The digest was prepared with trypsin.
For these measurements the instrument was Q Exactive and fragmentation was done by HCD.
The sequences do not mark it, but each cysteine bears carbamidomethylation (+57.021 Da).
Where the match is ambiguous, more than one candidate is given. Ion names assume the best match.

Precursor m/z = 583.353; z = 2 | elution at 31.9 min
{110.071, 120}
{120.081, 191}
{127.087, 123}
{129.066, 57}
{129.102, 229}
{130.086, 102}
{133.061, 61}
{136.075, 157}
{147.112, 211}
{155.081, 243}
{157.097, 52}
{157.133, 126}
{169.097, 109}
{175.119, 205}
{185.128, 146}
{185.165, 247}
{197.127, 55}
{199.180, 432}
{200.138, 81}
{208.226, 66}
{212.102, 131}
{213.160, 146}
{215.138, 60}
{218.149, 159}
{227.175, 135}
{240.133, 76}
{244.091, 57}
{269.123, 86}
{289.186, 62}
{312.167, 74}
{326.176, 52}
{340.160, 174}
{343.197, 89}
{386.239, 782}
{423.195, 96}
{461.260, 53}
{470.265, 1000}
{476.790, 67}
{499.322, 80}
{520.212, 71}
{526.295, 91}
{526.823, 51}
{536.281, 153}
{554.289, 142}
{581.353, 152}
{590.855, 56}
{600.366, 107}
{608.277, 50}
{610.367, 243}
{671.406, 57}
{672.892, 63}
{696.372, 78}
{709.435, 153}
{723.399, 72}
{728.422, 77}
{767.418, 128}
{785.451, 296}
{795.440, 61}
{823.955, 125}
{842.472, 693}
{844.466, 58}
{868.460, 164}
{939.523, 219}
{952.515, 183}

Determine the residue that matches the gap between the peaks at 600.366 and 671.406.
A difference of 71.040 is observed; it matches alanine (A), residue mass 71.037.

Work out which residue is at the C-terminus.
K (lysine).

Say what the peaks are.
470.265 [y(11)++], 386.239 [y(4)], 842.472 [y(10)], 199.180 [a(2)], 785.451 [y(9)], 155.081 [internal PG], 129.102 [y(1)-H2O], 939.523 [y(11)], 147.112 [y(1)], 340.160 [internal PGGGA], 218.149 [y(2)], 227.175 [b(2)], 212.102 [internal PGG], 127.087 [internal PG-CO], 169.097 [internal PA], 600.366 [y(6)], 130.086 [y(1)-NH3], 343.197 [internal GATL], 269.123 [internal PGGG], 200.138 [y(2)-H2O], 499.322 [y(5)], 728.422 [y(8)], 240.133 [internal PAA], 289.186 [y(3)], 215.138 [internal TL], 671.406 [y(7)], 129.066 [internal GA], 197.127 [internal TL-H2O], 461.260 [y(11)-H2O++]

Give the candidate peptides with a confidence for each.
LLPGGGATLPAAK (prob. 0.99)